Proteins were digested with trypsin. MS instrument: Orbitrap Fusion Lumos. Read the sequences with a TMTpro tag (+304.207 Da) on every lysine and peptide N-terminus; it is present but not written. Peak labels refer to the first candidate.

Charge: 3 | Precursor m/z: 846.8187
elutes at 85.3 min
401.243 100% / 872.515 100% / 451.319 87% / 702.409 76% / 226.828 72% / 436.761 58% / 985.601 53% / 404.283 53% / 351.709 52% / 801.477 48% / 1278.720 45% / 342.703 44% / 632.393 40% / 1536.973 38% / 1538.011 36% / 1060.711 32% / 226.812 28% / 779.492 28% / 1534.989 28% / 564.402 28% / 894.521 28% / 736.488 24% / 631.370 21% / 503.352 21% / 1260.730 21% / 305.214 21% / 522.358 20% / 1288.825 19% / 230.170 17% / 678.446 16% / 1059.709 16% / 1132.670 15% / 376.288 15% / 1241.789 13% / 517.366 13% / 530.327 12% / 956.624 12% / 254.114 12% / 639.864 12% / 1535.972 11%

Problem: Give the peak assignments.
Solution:
y1	451.319
y2	564.402
y3	678.446
y4	779.492
y5	894.521
y9	1278.720
y9^2+	639.864
b2	530.327
b3	631.370
b4	702.409
b5	801.477
b6	872.515
b7	985.601
b8	1132.670
b9	1260.730
cleaved tag	305.214

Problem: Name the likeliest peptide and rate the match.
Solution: {"PQTAVALFQPSSLDTNLK": 0.99}

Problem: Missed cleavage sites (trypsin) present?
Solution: None present.